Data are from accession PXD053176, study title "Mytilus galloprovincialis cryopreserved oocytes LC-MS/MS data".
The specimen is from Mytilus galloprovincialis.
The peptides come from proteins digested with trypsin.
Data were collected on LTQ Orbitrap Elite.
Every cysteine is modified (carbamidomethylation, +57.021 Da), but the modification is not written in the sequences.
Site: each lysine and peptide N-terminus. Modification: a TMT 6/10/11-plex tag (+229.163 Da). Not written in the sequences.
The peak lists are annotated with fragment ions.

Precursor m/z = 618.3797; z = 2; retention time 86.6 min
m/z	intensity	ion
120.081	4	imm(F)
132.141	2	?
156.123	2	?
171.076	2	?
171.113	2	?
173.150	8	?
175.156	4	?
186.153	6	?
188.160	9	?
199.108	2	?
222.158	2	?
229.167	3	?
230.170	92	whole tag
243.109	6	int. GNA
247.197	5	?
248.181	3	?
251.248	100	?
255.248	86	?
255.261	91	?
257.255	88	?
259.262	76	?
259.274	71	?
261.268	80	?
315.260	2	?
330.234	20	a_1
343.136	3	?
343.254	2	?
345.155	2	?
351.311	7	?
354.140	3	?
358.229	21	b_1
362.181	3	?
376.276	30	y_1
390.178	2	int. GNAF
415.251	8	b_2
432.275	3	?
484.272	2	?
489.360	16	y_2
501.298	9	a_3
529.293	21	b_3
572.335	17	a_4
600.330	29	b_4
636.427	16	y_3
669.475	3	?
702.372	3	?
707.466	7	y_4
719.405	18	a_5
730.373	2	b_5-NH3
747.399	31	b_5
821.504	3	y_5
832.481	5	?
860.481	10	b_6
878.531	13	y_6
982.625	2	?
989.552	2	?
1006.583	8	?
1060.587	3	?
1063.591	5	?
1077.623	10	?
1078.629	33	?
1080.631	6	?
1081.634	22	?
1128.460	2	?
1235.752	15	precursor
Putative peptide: QGNAFIK
Confidence in the match: 99%
Elemental formula: C51[13C]8H96N12[15N]2O14; Precursor error: +0.7 ppm; Bond coverage: 6 of 6; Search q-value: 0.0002; Protein's organism: Mytilus galloprovincialis; Residues whose order the peaks leave open: none